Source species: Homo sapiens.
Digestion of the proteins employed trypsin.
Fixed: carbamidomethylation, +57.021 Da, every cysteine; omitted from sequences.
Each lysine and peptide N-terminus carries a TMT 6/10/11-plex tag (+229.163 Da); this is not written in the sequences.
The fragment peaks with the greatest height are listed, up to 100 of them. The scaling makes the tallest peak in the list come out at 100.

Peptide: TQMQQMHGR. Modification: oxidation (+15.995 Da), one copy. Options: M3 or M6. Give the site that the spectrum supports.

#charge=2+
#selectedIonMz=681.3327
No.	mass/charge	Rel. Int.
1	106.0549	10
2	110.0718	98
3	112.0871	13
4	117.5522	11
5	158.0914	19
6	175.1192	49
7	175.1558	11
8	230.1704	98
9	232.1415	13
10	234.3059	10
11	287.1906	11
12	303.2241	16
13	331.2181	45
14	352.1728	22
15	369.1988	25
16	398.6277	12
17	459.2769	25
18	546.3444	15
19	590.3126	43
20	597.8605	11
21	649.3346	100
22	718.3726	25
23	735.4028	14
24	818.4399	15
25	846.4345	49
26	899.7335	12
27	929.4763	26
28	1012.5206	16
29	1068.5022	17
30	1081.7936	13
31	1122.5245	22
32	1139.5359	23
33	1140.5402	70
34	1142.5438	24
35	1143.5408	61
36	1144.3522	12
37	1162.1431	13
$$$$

b3 at 590.3126, b4 at 718.3726 and b5 at 846.4345 will fit M6 but will not fit M3. Site: M6. Peptide: TQMQQM(+15.99)HGR.

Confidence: 99%
Peak identities: {"175.1192": "y1", "232.1415": "y2", "369.1988": "y3", "331.2181": "b1", "459.2769": "b2", "590.3126": "b3", "718.3726": "b4", "846.4345": "b5", "158.0914": "y1-NH3", "352.1728": "y3-NH3", "929.4763": "b6-CH4SO", "303.2241": "a1", "818.4399": "a5", "649.3346": "precursor-CH4SO++", "110.0718": "immonium H", "112.0871": "immonium R-NH3", "230.1704": "whole tag"}